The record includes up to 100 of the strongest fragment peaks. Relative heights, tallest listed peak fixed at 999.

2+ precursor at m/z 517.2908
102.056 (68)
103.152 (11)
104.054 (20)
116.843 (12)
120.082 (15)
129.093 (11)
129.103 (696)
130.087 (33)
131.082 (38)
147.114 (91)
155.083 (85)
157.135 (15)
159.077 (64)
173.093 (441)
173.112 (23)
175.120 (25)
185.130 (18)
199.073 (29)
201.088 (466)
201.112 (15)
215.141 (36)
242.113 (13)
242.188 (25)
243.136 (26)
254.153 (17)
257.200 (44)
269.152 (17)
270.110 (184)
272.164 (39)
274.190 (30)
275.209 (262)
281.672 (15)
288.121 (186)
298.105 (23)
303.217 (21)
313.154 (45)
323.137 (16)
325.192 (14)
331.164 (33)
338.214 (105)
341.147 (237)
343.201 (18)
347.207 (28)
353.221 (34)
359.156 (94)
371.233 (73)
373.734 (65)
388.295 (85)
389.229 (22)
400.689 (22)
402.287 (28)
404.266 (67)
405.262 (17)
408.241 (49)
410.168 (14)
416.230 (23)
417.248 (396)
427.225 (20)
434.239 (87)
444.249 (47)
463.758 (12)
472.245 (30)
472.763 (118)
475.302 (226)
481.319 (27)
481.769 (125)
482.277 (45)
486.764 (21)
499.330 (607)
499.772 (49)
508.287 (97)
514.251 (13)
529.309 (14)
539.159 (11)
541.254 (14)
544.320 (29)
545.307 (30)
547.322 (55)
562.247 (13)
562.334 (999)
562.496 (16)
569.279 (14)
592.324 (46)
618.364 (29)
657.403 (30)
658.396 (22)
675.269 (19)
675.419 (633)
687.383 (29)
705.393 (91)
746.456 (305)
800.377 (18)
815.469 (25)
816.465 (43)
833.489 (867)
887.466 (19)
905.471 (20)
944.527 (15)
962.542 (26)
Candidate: AESALSATRK [99%]
Modifications: none | Formula: C42H76N14O16 | Matched intensity: 75% | Bonds covered: 9 of 9 | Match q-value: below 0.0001 | Protein match: Branched-chain amino acid ABC transporter substrate-binding protein (C3Y92_15025, A0A4P6HST2) | Residues: 81-90 | Precursor neutral mass: 1032.567 Da | Residues whose order the peaks leave open: none
Assignments: 562.334 [y5+], 833.489 [y8+], 129.103 [y1-H2O+], 675.419 [y6+], 201.088 [b2+], 173.093 [a2+], 417.248 [y8++], 746.456 [y7+], 341.147 [b4-H2O+], 475.302 [y4+], 288.121 [b3+], 270.110 [b3-H2O+], 481.769 [y9++], 472.763 [y9-H2O++], 338.214 [y6++], 508.287 [parent-H2O++], 359.156 [b4+], 147.114 [y1+], 102.056 [imm. E], 404.266 [y3+], 373.734 [y7++], 159.077 [int SA], 408.241 [y8-H2O++], 444.249 [a5+], 816.465 [y8-NH3+], 272.164 [int SAL], 131.082 [int SA-CO], 130.087 [y1-NH3+], 331.164 [a4+], 657.403 [y6-H2O+], 472.245 [b5+], 545.307 [y5-NH3+], 544.320 [y5-H2O+], 962.542 [y9+], 815.469 [y8-H2O+], 416.230 [int SATR], 658.396 [y6-NH3+], 303.217 [y2+], 887.466 [b9+], 185.130 [int AL], 343.201 [int ALSA], 254.153 [int SAL-H2O], 157.135 [int AL-CO], 281.672 [y5++], 944.527 [y9-H2O+]

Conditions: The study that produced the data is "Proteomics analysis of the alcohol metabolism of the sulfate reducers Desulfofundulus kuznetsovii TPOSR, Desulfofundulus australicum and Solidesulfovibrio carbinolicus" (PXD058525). Experimental condition: material: cells; genotype: wild type; treatment: electron donor: ethanol; dose: 20 mM; medium: sulfate basal medium with cobalt and vitamin B12; time: mid-exponential phase. The proteins had been digested by trypsin. The mass spectrometer used was Orbitrap Exploris 480, with HCD as the fragmentation method.